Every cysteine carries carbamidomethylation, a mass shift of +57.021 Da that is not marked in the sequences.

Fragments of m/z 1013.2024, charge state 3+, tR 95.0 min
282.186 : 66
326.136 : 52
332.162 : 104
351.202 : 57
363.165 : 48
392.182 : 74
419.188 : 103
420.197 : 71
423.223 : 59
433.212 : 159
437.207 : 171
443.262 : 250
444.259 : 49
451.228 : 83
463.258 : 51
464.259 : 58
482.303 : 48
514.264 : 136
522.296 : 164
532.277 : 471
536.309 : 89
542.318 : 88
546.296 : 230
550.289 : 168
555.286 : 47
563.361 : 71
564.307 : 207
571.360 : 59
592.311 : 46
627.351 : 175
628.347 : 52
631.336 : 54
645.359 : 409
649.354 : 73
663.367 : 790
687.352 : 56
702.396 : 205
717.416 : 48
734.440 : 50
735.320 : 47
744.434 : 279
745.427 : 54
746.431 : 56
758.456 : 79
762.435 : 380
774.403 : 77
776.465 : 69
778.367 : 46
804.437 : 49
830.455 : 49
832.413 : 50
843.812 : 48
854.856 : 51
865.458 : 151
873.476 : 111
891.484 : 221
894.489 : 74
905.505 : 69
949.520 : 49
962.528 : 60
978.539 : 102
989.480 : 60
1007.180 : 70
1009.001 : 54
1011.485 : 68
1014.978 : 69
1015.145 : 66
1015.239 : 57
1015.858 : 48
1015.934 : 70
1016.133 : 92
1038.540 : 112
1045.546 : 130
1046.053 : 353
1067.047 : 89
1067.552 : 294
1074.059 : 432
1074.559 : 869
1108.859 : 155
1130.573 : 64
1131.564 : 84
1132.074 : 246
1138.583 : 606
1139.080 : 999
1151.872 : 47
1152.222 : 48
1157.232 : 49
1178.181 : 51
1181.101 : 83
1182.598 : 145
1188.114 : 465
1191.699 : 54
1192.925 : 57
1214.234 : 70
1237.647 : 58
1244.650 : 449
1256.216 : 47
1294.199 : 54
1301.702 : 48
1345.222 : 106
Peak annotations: b3-H2O = 332.162; b4-H2O = 419.188; b4 = 437.207; y4 = 443.262; a5 = 522.296; b5-H2O = 532.277; b5 = 550.289; y5 = 571.360; b6-H2O = 645.359; b6 = 663.367; y6 = 702.396; b7-H2O = 744.434; b7 = 762.435; y7 = 865.458; b8-H2O = 873.476; b8 = 891.484; y8 = 978.539; precursor-H2O^3+ = 1007.180; b10 = 1045.546; y19^2+ = 1074.059; y19^2+ iso1 = 1074.559; y20^2+ = 1138.583; y20^2+ iso1 = 1139.080; y21^2+ = 1188.114; y22^2+ = 1244.650
Peptide: VSYSILVEGPTETLENDIVLYMKPAQK - fairly confident
Monoisotopic mass: 3036.5729 Da; Cleavages seen: 11 of 26; Precursor neutral mass: 3036.585 Da; Order taken from the database: V1-S4, G9-P10, T11-V19, P24-K27

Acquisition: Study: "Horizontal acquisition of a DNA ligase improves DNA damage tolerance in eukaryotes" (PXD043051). Sample organism: Adineta vaga. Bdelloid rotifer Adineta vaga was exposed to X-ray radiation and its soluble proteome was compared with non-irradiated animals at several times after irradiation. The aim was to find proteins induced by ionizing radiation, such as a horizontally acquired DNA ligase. Recorded for this sample: material: whole animal soluble protein extract. Peptides were generated by digestion with trypsin. The instrument was timsTOF Pro.